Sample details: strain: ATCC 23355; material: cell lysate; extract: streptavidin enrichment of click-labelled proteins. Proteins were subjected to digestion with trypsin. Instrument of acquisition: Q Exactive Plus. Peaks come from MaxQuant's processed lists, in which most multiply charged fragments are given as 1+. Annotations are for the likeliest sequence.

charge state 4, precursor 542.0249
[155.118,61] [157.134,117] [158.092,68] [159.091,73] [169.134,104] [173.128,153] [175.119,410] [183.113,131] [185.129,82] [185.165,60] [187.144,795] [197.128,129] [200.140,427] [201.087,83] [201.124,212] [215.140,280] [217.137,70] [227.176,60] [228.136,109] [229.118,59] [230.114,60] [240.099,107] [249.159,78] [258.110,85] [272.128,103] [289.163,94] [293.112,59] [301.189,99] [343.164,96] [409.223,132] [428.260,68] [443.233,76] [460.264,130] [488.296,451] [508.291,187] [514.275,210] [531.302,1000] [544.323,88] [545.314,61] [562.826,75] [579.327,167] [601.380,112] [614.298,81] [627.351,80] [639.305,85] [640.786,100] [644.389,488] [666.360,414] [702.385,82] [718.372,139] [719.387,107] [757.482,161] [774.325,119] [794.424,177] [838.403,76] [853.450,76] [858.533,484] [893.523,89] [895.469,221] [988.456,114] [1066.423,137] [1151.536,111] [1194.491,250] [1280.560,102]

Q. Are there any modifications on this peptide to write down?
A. Yes - carbamylation on K15.

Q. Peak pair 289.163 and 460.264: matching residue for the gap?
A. The separation is 171.101, consistent with lysine (K) with carbamylation at residue mass 171.101.

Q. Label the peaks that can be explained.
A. y(1) at 175.119; y(2) at 289.163; y(3) at 460.264; y(4) at 531.302; y(5) at 644.389; y(6) at 757.482; b(2) at 215.140; b(8) at 988.456; b(10) at 1280.560; b(10) 2+ at 640.786; y(1)-NH3 at 158.092; y(3)-NH3 at 443.233; y(4)-NH3 at 514.275; y(5)-NH3 at 627.351; b(2)-H2O at 197.128; a(2) at 187.144; a(3) at 301.189; internal-IA-CO at 157.134; internal-IA at 185.129; internal-LN-CO at 200.140; internal-LI at 227.176; internal-LN at 228.136; internal-QE-CO at 230.114; internal-QE-H2O at 240.099; internal-QE at 258.110; internal-EY at 293.112; internal-LND at 343.164

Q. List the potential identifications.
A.
1) TLNDMRQEYEQLIAK[+43.0058]NR | 0.90

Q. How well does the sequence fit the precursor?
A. m/z (calc) = 542.0247; error = +0.5 ppm.

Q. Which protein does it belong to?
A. Keratin, type I cytoskeletal 9 (KRT9, P35527, Homo sapiens), residues 322 to 338.

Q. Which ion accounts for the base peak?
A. m/z 531.302 is labelled y(4), which refers to the last 4 residues (AKNR), charge 1+.

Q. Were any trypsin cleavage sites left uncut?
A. Missed after R6; count 1.